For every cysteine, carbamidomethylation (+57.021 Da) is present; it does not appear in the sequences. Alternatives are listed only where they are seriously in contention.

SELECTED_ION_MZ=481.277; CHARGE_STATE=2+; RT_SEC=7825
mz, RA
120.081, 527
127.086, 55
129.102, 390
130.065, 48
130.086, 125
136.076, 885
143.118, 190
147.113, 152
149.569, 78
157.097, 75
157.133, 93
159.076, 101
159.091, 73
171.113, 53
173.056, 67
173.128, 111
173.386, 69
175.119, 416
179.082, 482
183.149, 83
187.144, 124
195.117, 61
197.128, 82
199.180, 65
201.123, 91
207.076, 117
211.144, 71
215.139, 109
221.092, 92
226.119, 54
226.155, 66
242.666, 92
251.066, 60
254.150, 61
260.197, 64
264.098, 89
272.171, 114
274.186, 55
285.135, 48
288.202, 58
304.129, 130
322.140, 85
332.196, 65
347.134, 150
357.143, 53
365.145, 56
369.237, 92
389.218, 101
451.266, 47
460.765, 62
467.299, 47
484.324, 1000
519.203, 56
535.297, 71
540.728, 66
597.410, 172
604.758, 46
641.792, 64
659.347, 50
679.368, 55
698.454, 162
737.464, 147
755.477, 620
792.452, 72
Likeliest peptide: (carb)-YGTIPIVR
Match confidence: possible
Alternatives: (carb)-YGTLPIVR, possible
Measured neutral mass: 960.539 Da
Identified fragments for the first candidate: 484.324 y4 | 136.076 immonium Y | 755.477 y7 | 179.082 a1 | 175.119 y1 | 597.410 y5 | 698.454 y6 | 347.134 b3-H2O | 737.464 y7-H2O | 187.144 internal TI-CO | 207.076 b1 | 215.139 internal TI | 159.076 internal GT | 369.237 y7-H2O++ | 242.666 y4++ | 264.098 b2 | 183.149 internal IP-CO | 197.128 internal TI-H2O | 211.144 internal IP | 365.145 b3 | 274.186 y2 | 467.299 y4-NH3

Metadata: Protease used: trypsin. Measured on Orbitrap Fusion (HCD).